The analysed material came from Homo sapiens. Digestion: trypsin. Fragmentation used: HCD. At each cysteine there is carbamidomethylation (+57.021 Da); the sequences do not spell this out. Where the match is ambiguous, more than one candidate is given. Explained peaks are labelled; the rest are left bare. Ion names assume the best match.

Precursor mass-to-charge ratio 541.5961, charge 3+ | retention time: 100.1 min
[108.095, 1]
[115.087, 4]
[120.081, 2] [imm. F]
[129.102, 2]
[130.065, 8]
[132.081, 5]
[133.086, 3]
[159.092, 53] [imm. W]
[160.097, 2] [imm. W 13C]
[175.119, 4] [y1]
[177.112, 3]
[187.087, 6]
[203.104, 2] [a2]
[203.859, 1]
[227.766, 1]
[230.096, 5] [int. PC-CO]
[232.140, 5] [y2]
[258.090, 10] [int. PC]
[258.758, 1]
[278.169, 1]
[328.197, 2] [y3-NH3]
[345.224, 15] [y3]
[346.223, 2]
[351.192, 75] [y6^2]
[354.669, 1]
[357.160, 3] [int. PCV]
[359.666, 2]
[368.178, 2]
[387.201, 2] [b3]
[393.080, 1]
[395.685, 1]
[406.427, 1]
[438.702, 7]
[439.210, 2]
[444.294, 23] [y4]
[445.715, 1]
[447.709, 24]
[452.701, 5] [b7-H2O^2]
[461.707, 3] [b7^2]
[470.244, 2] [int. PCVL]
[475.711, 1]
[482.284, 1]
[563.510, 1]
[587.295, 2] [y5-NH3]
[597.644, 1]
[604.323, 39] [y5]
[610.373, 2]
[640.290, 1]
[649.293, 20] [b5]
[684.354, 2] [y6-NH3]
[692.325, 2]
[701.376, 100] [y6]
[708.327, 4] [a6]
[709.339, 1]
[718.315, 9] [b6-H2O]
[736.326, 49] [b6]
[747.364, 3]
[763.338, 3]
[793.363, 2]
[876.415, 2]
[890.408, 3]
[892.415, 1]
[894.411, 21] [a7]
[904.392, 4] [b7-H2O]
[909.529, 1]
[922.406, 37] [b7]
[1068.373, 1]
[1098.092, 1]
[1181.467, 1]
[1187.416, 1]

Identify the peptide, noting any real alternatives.
TERFDSWPCVLGR
Chance of being right: 0.99
Other possibilities: none in contention

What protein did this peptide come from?
Butyrophilin subfamily 1 member A1 (BTN1A1, Q13410), residues 338 to 350.